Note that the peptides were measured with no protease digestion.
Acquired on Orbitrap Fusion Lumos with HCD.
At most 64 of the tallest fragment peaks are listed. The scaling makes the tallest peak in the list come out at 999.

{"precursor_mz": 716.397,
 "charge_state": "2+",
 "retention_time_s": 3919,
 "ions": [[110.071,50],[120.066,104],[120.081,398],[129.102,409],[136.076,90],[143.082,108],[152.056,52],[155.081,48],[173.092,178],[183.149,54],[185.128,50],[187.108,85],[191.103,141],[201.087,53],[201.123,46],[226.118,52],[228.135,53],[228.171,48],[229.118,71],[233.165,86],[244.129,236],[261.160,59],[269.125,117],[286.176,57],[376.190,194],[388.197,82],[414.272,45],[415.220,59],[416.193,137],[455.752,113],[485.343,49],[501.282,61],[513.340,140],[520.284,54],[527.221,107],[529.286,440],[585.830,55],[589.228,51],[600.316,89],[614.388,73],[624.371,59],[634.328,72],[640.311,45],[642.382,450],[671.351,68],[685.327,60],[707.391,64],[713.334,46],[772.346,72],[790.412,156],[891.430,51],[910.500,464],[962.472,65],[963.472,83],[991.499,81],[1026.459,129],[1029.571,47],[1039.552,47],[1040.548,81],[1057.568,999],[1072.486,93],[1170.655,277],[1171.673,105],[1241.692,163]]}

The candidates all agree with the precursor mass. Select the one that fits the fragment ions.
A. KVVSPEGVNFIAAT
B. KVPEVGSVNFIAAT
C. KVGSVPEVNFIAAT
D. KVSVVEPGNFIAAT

Option D.

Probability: 0.99
Peak identities: b10 (1057.57); b9 (910.50); b6 (642.38); b10(2+) (529.29); imm. F (120.08); b11 (1170.66); y3-H2O (244.13); y2-H2O (173.09); b12 (1241.69); y8 (790.41); y2 (191.10); b5 (513.34); PGNF internal (416.19); PGN internal (269.13); b9(2+) (455.75); AA internal (143.08); y1 (120.07); PGNFIA internal (600.32); FI-CO internal (233.17); VS internal (187.11); b10-NH3 (1040.55); a6 (614.39); VE internal (229.12); p-H2O(2+) (707.39); SVVE internal (415.22); FI internal (261.16); b6-H2O (624.37); VSV internal (286.18); b11(2+) (585.83); b10-H2O(2+) (520.28); IA internal (185.13); a5 (485.34); PG internal (155.08); b2 (228.17); a10 (1029.57); b10-H2O (1039.55); VE-CO internal (201.12); b4 (414.27)